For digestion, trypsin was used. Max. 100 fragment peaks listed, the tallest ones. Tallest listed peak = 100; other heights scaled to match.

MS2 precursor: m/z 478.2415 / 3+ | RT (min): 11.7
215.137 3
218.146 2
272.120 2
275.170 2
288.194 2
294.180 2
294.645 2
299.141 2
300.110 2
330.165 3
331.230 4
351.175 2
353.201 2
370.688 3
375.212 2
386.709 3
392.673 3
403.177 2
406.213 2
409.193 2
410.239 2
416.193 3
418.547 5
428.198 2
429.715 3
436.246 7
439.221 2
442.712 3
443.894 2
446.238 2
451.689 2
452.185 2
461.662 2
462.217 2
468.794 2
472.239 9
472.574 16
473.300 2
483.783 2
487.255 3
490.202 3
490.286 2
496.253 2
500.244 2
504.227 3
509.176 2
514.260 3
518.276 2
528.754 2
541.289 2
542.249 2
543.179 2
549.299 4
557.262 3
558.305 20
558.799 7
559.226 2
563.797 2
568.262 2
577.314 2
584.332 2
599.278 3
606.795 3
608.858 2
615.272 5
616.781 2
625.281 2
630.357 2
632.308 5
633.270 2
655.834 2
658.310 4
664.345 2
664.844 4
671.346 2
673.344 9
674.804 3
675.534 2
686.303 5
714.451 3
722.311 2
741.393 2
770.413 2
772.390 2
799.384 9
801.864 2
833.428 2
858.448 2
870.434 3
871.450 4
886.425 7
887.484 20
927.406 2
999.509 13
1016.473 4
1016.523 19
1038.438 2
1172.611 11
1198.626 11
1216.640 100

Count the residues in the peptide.
It contains 13 residues.

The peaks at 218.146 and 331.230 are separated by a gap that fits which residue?
The separation is 113.084, consistent with leucine or isoleucine (L/I) at residue mass 113.084.

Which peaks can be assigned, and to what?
[(218.146, "y2"), (331.230, "y3"), (473.300, "y5"), (887.484, "y8"), (1016.523, "y9"), (558.305, "y10^2"), (1216.640, "y11"), (673.344, "y12^2"), (416.193, "b7^2"), (584.332, "y6-18"), (999.509, "y9-17"), (549.299, "y10-18^2"), (1198.626, "y11-18"), (664.345, "y12-18^2"), (599.278, "b11-18^2"), (472.239, "parent-18^3"), (272.120, "int(EAA)"), (514.260, "int(VEER)")]

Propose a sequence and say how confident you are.
SETVEEREAALAK (confident, 99%)

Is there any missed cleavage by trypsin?
n = 1; after R7.

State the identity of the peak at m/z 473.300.
Ion y5 is the peak at m/z 473.300: the last 5 residues (AALAK), charge 1+.

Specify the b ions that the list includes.
b7.